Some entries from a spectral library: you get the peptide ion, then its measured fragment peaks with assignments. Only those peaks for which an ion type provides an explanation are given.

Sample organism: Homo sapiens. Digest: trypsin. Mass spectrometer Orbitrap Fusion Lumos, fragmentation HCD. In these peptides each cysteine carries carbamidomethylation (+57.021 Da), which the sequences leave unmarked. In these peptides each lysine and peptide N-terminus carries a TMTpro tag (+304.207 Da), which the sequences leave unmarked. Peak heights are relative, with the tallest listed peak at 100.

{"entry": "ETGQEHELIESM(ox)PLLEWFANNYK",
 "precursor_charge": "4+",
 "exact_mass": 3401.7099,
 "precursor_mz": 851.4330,
 "peakList": [[120.081, 15.9, "F immonium"], [159.091, 53.0, "W immonium"], [183.149, 31.6, "internal PL-CO"], [211.144, 16.9, "internal PL"], [243.134, 9.8, "internal EL"], [451.320, 88.4, "y1+"], [453.270, 17.1, "internal PLLE"], [493.747, 17.0, "b6++"], [558.268, 61.4, "b7++"], [614.383, 52.7, "y2+"], [614.809, 73.6, "b8++"], [671.351, 56.2, "b9++"], [728.425, 29.8, "y3+"], [735.873, 57.0, "b10++"], [770.383, 60.0, "b11-H2O++"], [779.388, 44.5, "b11++"], [825.441, 19.6, "y4-NH3+"], [842.468, 40.4, "y4+"], [843.900, 100.0, "b12-H2O++"], [849.426, 12.9, "b5+"], [896.478, 24.7, "y5-NH3+"], [913.505, 43.0, "y5+"], [957.974, 39.9, "b14++"], [986.484, 9.7, "b6+"], [1014.516, 13.7, "b15++"], [1043.547, 15.3, "y6-NH3+"], [1060.572, 19.5, "y6+"], [1079.036, 33.2, "b16++"], [1115.528, 10.2, "b7+"], [1229.619, 11.0, "y7-NH3+"], [1341.692, 13.6, "b9+"]]}
Match probability: 99%

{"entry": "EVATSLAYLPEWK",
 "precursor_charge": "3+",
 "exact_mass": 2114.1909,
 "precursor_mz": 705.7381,
 "peakList": [[136.075, 30.4, "Y immonium"], [305.214, 21.4, "intact tag"], [432.251, 22.9, "y4++"], [451.320, 62.5, "y1+"], [637.399, 34.0, "y2+"], [774.431, 24.2, "b5-H2O+"], [792.440, 22.5, "b5+"], [863.494, 100.0, "y4+"], [976.563, 48.3, "b7+"], [1139.626, 21.5, "b8+"]]}
Match probability: 98%

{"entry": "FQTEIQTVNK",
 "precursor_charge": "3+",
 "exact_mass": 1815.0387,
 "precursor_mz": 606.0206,
 "peakList": [[212.103, 12.2, "internal QT-H2O"], [230.113, 3.7, "internal QT"], [242.150, 5.9, "internal IQ"], [305.214, 7.4, "intact tag"], [438.267, 4.3, "y5-H2O++"], [451.320, 25.5, "y1+"], [452.283, 10.2, "b1+"], [548.335, 7.9, "y2-NH3+"], [565.362, 93.0, "y2+"], [580.341, 18.2, "b2+"], [663.378, 9.8, "b3-H2O+"], [664.431, 22.1, "y3+"], [681.389, 16.4, "b3+"], [765.478, 25.2, "y4+"], [782.436, 5.9, "a4+"], [792.421, 5.7, "b4-H2O+"], [810.431, 100.0, "b4+"], [876.512, 5.3, "y5-NH3+"], [893.536, 6.7, "y5+"], [895.520, 4.1, "a5+"], [923.514, 42.3, "b5+"], [1051.573, 10.0, "b6+"], [1134.609, 8.2, "b7-H2O+"]]}
Match probability: 99%

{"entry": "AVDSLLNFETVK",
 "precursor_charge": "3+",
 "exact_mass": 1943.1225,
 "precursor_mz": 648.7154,
 "peakList": [[120.081, 24.5, "F immonium"], [228.134, 7.5, "internal LN"], [234.123, 5.4, "internal NF-CO"], [262.118, 7.0, "internal NF"], [277.118, 5.0, "internal FE"], [305.214, 12.6, "intact tag"], [376.251, 6.7, "b1+"], [451.319, 100.0, "y1+"], [475.320, 7.6, "b2+"], [550.388, 27.8, "y2+"], [590.347, 15.9, "b3+"], [651.435, 36.5, "y3+"], [659.368, 13.1, "b4-H2O+"], [677.378, 30.3, "b4+"], [762.471, 14.7, "y4-H2O+"], [772.452, 9.4, "b5-H2O+"], [780.478, 21.1, "y4+"], [790.462, 64.7, "b5+"], [903.547, 28.2, "b6+"], [927.545, 6.3, "y5+"], [1017.588, 21.0, "b7+"], [1041.590, 5.3, "y6+"]]}
Match probability: 99%

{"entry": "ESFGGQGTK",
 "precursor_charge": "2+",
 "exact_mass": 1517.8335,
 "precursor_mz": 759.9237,
 "peakList": [[305.214, 43.4, "intact tag"], [406.261, 28.7, "a1+"], [434.256, 96.8, "b1+"], [451.319, 65.5, "y1+"], [521.288, 57.1, "b2+"], [552.368, 21.1, "y2+"], [609.388, 91.9, "y3+"], [640.361, 26.6, "a3+"], [668.357, 46.3, "b3+"], [725.378, 34.1, "b4+"], [737.447, 22.2, "y4+"], [750.918, 61.8, "prec-H2O++"], [782.398, 32.7, "b5+"], [794.468, 58.0, "y5+"], [851.489, 80.8, "y6+"], [910.456, 72.5, "b6+"], [967.479, 29.6, "b7+"], [998.558, 38.8, "y7+"], [1068.527, 45.4, "b8+"], [1085.589, 100.0, "y8+"]]}
Match probability: 99%